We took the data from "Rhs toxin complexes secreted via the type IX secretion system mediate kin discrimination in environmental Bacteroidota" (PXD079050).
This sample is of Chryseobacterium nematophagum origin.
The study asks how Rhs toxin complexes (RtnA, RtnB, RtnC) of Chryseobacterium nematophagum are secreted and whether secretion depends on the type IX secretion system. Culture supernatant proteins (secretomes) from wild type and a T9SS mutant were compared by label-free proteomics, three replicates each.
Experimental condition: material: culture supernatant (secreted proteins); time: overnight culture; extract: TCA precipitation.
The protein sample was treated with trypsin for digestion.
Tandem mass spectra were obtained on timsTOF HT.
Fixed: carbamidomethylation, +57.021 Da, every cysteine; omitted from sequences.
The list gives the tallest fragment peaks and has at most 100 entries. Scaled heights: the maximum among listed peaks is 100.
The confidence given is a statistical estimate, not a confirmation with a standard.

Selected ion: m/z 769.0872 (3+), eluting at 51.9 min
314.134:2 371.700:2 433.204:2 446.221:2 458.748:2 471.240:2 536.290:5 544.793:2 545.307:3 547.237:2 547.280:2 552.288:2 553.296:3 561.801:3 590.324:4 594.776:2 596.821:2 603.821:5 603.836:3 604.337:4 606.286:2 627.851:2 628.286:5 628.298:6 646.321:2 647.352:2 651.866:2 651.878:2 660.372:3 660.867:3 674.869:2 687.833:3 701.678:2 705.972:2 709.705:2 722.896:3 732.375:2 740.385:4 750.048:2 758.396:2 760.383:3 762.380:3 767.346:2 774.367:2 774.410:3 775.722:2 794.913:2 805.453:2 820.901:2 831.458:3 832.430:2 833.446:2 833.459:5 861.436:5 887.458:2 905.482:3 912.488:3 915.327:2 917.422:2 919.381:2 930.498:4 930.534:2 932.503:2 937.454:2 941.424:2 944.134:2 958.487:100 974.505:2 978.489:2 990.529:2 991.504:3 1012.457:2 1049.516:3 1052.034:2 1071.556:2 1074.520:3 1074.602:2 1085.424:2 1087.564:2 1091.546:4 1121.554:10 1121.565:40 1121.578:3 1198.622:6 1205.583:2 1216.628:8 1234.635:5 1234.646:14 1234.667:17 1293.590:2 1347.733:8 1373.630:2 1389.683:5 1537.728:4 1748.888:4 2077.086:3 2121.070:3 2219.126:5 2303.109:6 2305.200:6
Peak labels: 446.221 -> y4; 547.280 -> y5; 760.383 -> y7; 861.436 -> y8; 958.487 -> y9; 1071.556 -> y10; 536.290 -> y10++; 590.324 -> b5; 905.482 -> b8; 1121.565 -> b10; 1234.646 -> b11; 1347.733 -> b12; 722.896 -> b13++; 930.498 -> b17++; 471.240 -> y9-NH3++; 552.288 -> b10-H2O++; 1216.628 -> b11-H2O; 2305.200 -> prec; 314.134 -> int TDP; 628.298 -> int PTNVTD
Possible peptides:
  FSLNKPFATDLIPTNVTDPSK - 0.90
Modified residues: none | Elemental formula: C105H165N25O33 | Error: +17.2 ppm | Explained intensity: 48% | Bond coverage: 9 of 20 | Neutral mass: 2304.240 Da | Order not shown by the fragments: F1-K5, P6-A8, T9-D10, N15-V16, D18-K21